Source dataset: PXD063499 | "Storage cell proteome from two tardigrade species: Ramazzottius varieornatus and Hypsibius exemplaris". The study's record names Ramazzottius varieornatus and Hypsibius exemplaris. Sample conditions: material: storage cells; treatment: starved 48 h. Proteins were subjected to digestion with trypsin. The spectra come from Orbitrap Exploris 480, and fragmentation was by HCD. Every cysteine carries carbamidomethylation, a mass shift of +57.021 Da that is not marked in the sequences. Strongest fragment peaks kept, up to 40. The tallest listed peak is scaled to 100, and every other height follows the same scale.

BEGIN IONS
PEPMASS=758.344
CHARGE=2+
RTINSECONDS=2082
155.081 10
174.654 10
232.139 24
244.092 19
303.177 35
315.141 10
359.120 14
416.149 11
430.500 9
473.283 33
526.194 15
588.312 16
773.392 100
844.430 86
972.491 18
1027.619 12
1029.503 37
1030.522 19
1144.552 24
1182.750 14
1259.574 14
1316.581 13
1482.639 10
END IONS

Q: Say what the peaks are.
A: y2 +GR 232.139, y3 +A 303.177, y5 +GL 473.283, y6 +D 588.312, y8 +GQ 773.392, y9 +A 844.430, y10 +Q 972.491, y11 +G 1029.503, y12 +D 1144.552, y13 +D 1259.574, y14 +G 1316.581, b7-H2O 526.194, internal QD 244.092, internal AGDD 359.120

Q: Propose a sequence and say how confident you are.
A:
1. GAAGDDGQAGQDGLAGR (99%)